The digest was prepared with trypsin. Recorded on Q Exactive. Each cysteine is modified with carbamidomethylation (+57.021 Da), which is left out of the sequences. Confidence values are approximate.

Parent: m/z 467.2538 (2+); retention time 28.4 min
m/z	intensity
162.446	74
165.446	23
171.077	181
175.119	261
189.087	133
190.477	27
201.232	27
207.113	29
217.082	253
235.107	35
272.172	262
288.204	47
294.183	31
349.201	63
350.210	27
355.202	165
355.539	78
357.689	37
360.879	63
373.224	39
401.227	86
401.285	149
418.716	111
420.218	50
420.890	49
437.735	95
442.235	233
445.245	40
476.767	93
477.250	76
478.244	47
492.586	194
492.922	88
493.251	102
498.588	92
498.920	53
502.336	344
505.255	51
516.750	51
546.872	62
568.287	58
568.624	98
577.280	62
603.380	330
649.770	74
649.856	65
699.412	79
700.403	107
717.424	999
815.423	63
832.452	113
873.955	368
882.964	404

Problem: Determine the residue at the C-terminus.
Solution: R, arginine.

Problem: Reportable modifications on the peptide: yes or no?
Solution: Modifications to report: none.

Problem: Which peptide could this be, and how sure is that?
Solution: TDNTTLLR (confidence 99%)

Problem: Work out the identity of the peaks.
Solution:
y1	175.119
y2	288.204
y3	401.285
y4	502.336
y5	603.380
y6	717.424
y7	832.452
b2	217.082
y6-H2O	699.412
y6-NH3	700.403
y6-H2O²⁺	350.210
y7-NH3	815.423
a2	189.087

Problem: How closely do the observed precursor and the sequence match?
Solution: m/z calculated: 467.2536. Resulting error: +0.4 ppm.

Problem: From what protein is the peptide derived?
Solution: WD repeat and FYVE domain-containing protein 3-like isoform X1 (LOC113049130, A0A6P6K425, Carassius auratus), residues 2535 to 2542; the same sequence is also encoded elsewhere (other genes: 2).